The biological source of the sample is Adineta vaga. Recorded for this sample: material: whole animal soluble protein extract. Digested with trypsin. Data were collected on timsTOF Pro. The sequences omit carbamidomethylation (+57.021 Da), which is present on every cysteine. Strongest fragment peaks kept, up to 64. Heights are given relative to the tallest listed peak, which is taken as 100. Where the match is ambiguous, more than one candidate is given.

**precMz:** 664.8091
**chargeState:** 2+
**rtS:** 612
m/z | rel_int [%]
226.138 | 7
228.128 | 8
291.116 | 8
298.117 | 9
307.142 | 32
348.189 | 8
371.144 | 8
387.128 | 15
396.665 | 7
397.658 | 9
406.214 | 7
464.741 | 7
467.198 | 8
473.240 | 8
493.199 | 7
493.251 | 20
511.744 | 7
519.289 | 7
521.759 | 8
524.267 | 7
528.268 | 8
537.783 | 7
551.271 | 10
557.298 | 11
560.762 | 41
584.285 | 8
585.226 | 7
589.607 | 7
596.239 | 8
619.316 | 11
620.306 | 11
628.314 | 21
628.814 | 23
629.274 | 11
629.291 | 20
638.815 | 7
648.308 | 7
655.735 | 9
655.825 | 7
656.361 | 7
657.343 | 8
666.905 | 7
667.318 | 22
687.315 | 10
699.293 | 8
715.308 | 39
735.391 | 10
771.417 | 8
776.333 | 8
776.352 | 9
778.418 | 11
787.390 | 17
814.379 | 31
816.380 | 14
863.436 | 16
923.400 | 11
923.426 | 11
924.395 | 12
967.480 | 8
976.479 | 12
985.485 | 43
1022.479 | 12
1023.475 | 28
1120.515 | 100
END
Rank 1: AHPCESQLVCK, probability 99%
PTMs: only the fixed ones
Calculated mass: 1327.6013 Da
Precursor mass error: +1.8 ppm
Bonds covered: 8 of 10
Measured neutral mass: 1327.604 Da
Termini: one end was not made by the enzyme
Residues whose order the peaks leave open: S6-Q7, C10-K11
Labelled peaks: 1120.515 [y9], 560.762 [y9++], 715.308 [int PCESQL], 307.142 [y2], 1023.475 [y8], 629.291 [y10++], 863.436 [y7], 924.395 [b8 iso1], 1022.479 [b9], 923.400 [b8], 298.117 [b5++], 511.744 [b9++], 396.665 [b7-H2O++], 406.214 [y3], 519.289 [y4]